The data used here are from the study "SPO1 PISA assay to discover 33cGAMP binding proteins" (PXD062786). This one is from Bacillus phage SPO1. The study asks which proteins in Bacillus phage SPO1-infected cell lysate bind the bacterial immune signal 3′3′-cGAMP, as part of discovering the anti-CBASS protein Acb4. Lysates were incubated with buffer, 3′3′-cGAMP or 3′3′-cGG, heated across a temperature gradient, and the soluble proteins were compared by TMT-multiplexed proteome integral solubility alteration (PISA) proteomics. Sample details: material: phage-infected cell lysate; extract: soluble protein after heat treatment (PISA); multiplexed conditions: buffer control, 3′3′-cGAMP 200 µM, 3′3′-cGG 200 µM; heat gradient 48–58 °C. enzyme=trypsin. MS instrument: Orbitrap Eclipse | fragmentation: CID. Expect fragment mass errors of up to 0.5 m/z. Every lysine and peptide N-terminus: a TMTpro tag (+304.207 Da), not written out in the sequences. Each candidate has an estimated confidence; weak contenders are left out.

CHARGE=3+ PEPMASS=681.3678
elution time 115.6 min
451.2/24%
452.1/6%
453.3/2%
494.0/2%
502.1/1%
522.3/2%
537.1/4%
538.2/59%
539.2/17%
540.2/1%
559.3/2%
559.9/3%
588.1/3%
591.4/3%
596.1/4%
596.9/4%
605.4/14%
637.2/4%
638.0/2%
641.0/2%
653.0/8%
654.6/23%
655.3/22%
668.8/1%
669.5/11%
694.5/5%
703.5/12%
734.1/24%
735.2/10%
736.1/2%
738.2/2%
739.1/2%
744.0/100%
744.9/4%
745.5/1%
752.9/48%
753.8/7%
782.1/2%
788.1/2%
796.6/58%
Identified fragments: 451.2: y1 | 452.1: y1 isotope | 537.1: b2-H2O | 538.2: y2 | 539.2: y2 isotope | 588.1: b8++ | 637.2: y3 | 638.0: y3 isotope | 653.0: b9++ | 703.5: b10++ | 744.0: b11-H2O++ or y11++ | 752.9: b11++ | 796.6: b12++
Candidate: SYAESYLGETVSK [0.90]
Elemental formula: C79[13C]14H146N16[15N]4O30 | Mass error: -2.4 ppm | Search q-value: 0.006